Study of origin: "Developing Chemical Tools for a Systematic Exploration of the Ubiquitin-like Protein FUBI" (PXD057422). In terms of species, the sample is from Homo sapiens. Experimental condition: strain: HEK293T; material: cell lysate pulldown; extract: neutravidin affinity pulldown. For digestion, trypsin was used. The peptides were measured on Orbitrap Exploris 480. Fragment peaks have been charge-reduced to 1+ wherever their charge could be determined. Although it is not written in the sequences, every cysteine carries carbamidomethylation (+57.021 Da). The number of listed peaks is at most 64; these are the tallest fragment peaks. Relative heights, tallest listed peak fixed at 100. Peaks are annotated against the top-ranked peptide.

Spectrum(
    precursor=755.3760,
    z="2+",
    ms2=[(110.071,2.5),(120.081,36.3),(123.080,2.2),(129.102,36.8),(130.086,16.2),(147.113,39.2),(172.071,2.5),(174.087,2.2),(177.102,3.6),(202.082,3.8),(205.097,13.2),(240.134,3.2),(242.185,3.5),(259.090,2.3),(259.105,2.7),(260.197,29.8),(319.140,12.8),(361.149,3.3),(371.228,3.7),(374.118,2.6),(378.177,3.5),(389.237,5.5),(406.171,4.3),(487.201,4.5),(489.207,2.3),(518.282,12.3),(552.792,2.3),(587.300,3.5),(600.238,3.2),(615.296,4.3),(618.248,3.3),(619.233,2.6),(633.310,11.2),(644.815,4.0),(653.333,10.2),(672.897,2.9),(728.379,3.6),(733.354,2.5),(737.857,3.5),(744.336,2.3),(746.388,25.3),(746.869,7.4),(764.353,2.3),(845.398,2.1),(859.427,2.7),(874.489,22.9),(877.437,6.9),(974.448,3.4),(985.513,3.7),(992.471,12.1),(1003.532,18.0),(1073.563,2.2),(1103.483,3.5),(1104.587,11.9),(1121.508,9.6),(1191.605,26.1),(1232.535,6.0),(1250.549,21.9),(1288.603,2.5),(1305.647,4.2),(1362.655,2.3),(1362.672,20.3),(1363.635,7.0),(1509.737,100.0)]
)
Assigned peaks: y1 +K at 147.11, y2 +L at 260.20, y3 +E at 389.24, y4 +E at 518.28, y5 +D at 633.31, y6 +L at 746.39, y7 +K at 874.49, y8 +E at 1003.53, y9 +T at 1104.59, y9++ at 552.79, y10 +S at 1191.61, y11 +N at 1305.65, y11++ at 653.33, y12 +G at 1362.67, b2 +FG at 205.10, b3 +N at 319.14, b4 +S at 406.17, b7 +TEK at 764.35, b8 +L at 877.44, b9 +D at 992.47, b10 +E at 1121.51, b11 +E at 1250.55, b12 +L at 1363.64, y1-H2O at 129.10, y1-NH3 at 130.09, y2-H2O at 242.19, y3-H2O at 371.23, y5-H2O at 615.30, y6-H2O at 728.38, y8-H2O at 985.51, y10-H2O++ at 587.30, y11-NH3++ at 644.82, b5-H2O at 489.21, b6-H2O at 618.25, b6-NH3 at 619.23, b8-H2O at 859.43, b9-H2O at 974.45, b10-H2O at 1103.48, b11-H2O at 1232.54, a2 at 177.10, a4 at 378.18, parent-NH3++ at 746.87, parent at 1509.74, GN internal at 172.07, NS-CO internal at 174.09, NS internal at 202.08, EE internal at 259.09, GNS internal at 259.11, DEE internal at 374.12, LDEE internal at 487.20, imm. F at 120.08
Potential peptides:
- FGNSTEKLDEELK, 0.99
Chemical formula: C65H104N16O25
Theoretical neutral mass: 1508.7359 Da
Matched intensity: 95%
Source protein: Ubiquitin carboxyl-terminal hydrolase 16 (USP16, Q9Y5T5)
Cleavage: one end was not made by the enzyme
Residues the ladder does not order: none